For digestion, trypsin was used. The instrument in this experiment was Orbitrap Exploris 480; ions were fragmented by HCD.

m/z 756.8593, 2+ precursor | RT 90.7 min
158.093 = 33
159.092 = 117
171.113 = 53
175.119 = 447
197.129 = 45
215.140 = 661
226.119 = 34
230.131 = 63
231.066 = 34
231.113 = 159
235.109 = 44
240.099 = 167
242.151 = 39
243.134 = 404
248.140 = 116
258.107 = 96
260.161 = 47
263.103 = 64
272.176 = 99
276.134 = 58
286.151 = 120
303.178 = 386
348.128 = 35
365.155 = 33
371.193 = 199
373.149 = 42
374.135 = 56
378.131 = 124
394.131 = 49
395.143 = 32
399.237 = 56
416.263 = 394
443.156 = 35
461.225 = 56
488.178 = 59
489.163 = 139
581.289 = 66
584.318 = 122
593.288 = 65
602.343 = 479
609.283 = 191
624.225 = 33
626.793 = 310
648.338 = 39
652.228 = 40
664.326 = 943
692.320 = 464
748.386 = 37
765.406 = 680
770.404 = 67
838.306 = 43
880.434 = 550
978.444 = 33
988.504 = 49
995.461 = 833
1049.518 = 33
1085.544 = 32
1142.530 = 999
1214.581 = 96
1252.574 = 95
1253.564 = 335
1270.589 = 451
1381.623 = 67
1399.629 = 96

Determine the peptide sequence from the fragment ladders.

Charge 2+ and m/z 756.8593 put the neutral mass of the precursor at 1511.704 Da.

y series, read from the C-terminus, beginning at water plus a proton (19.018):
y1 175.119: +156.101 = R
y2 303.178: +128.059 = Q
y3 416.263: +113.085 = L/I
y4 602.343: +186.080 = W
y5 765.406: +163.063 = Y
y6 880.434: +115.028 = D
y7 995.461: +115.027 = D
y8 1142.530: +147.069 = F
y9 1270.589: +128.059 = Q
y10 1399.629: +129.040 = E
The gap from the last y ion to the whole peptide (MH+) is 113.08, which corresponds to L/I

b series, reading in from the N-terminus, initial value a proton (1.007):
b2 243.134: +242.127 = a mass that would fit E + L/I, or K + N
b3 371.193: +128.059 = Q

The matching peptide is LEQFDDYWIQR; 1511.704 Da is its calculated mass. Note that the steps do not separate L from I.

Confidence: near certain
Explained peaks: 1142.530 -> y8, 995.461 -> y7, 765.406 -> y5, 215.140 -> a2, 880.434 -> y6, 602.343 -> y4, 1270.589 -> y9, 175.119 -> y1, 243.134 -> b2, 416.263 -> y3, 303.178 -> y2, 1253.564 -> y9-NH3, 626.793 -> y9-H2O²⁺, 371.193 -> b3, 240.099 -> int EQ-H2O, 378.131 -> int FDD, 286.151 -> y2-NH3, 159.092 -> Imm-W, 248.140 -> int QF-CO, 1399.629 -> y10, 258.107 -> int EQ, 1252.574 -> y9-H2O, 1381.623 -> y10-H2O, 263.103 -> int FD, 276.134 -> int QF, 399.237 -> y3-NH3, 235.109 -> int FD-CO, 242.151 -> int IQ, 748.386 -> y5-NH3, 158.093 -> y1-NH3